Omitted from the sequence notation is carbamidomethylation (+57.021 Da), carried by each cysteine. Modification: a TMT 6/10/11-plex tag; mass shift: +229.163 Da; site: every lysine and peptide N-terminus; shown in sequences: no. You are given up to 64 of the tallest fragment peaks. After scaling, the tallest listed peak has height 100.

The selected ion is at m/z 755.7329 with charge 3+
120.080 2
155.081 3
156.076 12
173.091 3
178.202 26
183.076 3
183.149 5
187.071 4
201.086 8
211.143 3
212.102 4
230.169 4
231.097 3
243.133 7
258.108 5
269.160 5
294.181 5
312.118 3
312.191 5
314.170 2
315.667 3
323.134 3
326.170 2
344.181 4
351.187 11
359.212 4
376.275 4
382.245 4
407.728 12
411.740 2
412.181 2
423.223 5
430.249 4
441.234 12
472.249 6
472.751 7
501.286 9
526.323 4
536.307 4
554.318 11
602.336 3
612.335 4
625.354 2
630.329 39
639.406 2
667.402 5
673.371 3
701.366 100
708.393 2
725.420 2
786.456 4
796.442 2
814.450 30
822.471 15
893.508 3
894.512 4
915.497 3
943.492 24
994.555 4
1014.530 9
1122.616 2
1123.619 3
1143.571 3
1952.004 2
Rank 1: EAAEAIEAEGATAPLTELLH
Match confidence: confident, 99%
Runners-up: none close
Modified residues: only the fixed ones
Elemental formula: C96[13C]4H162N23[15N]O35
Theoretical neutral mass: 2264.1739 Da
Source protein: Catenin beta-1 (Ctnnb1, Q02248)
Protein positions: 626-645
Taxon: Mus musculus
Precursor neutral mass: 2264.177 Da
Order not shown by the fragments: G10-A11, T16-E17
Peaks accounted for: internal AT-H2O 155.081; y1 156.076; internal AT 173.091; internal AE-H2O 183.076; internal PL-CO 183.149; internal EG 187.071; internal AE 201.086; internal PL 211.143; intact tag 230.169; internal TE 231.097; internal IE 243.133; internal AEG 258.108; y2 269.160; internal PLT-H2O 294.181; internal PLT 312.191; internal EAI 314.170; internal LTE-H2O 326.170; internal LTE 344.181; b1 359.212; y3 382.245; y7^2+ 411.740; b2 430.249; internal PLTE 441.234; b3 501.286; internal PLTEL 554.318; a4 602.336; y5 612.335; b4 630.329; internal PLTELL 667.402; a5 673.371; b5 701.366; y6 725.420; a6 786.456; b6-H2O 796.442; b6 814.450; y7 822.471; y8 893.508; y8 M+1 894.512; a7 915.497; b7 943.492; y9 994.555; b8 1014.530; y11 1122.616; b9 1143.571

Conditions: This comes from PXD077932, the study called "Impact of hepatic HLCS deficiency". The sample is from Mus musculus. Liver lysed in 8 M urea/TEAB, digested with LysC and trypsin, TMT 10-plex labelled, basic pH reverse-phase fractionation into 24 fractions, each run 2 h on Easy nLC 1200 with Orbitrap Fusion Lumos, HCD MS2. Sample details: run type: fraction series; material: liver; genotype: Hlcs floxed; time: 24 h fasted; tmt mix: eGFP-injected control and iCre-injected Hlcs liver knockout; fraction: 22. Digestion enzyme: trypsin. Acquisition: HCD on Orbitrap Fusion Lumos.